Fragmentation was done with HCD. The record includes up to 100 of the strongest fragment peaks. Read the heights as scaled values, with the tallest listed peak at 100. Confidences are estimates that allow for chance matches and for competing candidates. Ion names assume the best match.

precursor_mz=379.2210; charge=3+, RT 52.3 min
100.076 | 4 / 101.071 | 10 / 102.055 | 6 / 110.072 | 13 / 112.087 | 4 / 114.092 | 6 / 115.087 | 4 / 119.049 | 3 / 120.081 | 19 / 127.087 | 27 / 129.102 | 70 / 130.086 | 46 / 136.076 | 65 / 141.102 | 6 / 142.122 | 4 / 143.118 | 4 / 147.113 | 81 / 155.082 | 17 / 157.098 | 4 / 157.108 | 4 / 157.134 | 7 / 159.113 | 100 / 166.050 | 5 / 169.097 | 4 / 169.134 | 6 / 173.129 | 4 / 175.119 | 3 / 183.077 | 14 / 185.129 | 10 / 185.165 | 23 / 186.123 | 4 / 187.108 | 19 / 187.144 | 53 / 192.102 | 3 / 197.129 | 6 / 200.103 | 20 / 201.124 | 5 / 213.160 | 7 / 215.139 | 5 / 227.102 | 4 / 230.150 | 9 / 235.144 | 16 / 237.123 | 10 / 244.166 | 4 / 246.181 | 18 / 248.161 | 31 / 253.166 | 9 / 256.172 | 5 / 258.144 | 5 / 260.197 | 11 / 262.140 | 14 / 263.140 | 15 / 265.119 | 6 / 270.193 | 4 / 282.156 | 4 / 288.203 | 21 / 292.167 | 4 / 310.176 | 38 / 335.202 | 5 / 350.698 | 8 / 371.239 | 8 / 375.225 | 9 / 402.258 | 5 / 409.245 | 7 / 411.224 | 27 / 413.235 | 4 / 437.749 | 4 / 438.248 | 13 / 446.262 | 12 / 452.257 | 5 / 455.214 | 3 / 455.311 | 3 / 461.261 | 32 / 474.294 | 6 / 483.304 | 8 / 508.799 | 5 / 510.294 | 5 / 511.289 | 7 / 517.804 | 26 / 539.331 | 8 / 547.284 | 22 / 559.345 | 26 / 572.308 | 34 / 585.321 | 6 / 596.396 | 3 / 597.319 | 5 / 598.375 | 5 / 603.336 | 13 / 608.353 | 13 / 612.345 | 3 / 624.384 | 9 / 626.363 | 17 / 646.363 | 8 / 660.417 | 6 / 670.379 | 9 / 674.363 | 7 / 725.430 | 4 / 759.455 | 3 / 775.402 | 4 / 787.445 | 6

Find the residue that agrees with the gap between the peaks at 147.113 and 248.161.
The observed gap, 101.048, agrees with the residue mass of threonine (T), 101.048.

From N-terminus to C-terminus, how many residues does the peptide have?
10 residues long.

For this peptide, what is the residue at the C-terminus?
Lysine, written K.

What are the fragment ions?
immonium R-NH3: 112.087
y1-H2O: 129.102
y1-NH3: 130.086
immonium Y: 136.076
y1: 147.113
b3²⁺: 186.123
a2: 187.144
b2-H2O: 197.129
b2: 215.139
y2-H2O: 230.150
y2: 248.161
internal ASV: 258.144
b3: 371.239
y3: 411.224
y8-H2O²⁺: 452.257
y8²⁺: 461.261
y9-H2O²⁺: 508.799
y4: 510.294
y9²⁺: 517.804
b5: 539.331
y5: 597.319
b6-H2O: 608.353
b6: 626.363
b7: 725.430

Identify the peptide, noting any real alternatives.
TIRPASVYTK
Match probability: 99%
Other contenders: none close